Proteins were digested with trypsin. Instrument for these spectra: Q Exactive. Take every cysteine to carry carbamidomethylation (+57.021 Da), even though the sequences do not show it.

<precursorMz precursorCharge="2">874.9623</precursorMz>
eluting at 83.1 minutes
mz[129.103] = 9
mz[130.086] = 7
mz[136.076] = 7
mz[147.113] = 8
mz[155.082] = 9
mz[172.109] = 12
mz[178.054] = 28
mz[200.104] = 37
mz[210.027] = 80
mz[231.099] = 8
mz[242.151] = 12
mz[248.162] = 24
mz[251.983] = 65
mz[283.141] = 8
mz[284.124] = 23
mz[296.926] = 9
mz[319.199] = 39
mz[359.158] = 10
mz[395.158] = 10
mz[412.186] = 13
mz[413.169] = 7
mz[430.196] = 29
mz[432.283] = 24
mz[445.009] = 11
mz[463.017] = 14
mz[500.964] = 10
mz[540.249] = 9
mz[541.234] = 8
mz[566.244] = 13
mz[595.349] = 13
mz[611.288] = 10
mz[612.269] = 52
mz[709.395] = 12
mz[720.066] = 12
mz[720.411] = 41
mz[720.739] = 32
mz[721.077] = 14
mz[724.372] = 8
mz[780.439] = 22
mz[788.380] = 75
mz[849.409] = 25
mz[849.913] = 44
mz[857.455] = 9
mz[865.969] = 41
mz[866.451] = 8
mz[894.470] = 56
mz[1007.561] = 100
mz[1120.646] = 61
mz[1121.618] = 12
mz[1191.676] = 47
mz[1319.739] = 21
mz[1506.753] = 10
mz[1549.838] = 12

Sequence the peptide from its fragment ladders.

The precursor has m/z 874.9623 and charge 2+, which gives a neutral mass of 1747.910 Da.

Stepping through the y ions from the C-terminus, beginning from water plus a proton (19.018):
y1 147.113: +128.095 = K
y2 248.162: +101.049 = T
y3 319.199: +71.037 = A
y4 432.283: +113.084 = L/I
y5 595.349: +163.066 = Y
y6 709.395: +114.046 = N
y7 780.439: +71.044 = A
y8 894.470: +114.031 = N
y9 1007.561: +113.091 = L/I
y10 1120.646: +113.085 = L/I
y11 1191.676: +71.030 = A
y12 1319.739: +128.063 = Q
y14 1549.838: +230.099 = possibly E + T, or M + V (order not shown)
From the last y ion up to MH+: 199.08 = possibly A + Q (order not shown)

Start at 1.007 (a proton) and follow the b series from the N-terminus:
b2 200.104: +199.097 = possibly A + Q (order not shown)
b4 430.196: +230.092 = possibly E + T, or M + V (order not shown)

Partial sequence: <gap 199.097><gap 230.092>QALLNANYLATK. Any L could be I.

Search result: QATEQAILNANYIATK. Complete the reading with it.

QA accounts for the 199.097 gap (calc. 199.096).
TE accounts for the 230.092 gap (calc. 230.090).
Total: 1747.910 Da calculated, 1747.910 Da from the precursor.

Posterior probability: 99%
Marked peaks:
129.103 y1-H2O
130.086 y1-NH3
136.076 imm Y
147.113 y1
172.109 a2
200.104 b2
231.099 internal-TE
248.162 y2
283.141 b3-H2O
284.124 b3-NH3
319.199 y3
359.158 internal-TEQ
412.186 b4-H2O
413.169 b4-NH3
430.196 b4
432.283 y4
540.249 b5-H2O
541.234 b5-NH3
595.349 y5
611.288 b6-H2O
612.269 b6-NH3
709.395 y6
724.372 b7-H2O
780.439 y7
865.969 p-H2O++
866.451 p-NH3++
894.470 y8
1007.561 y9
1120.646 y10
1191.676 y11
1319.739 y12
1549.838 y14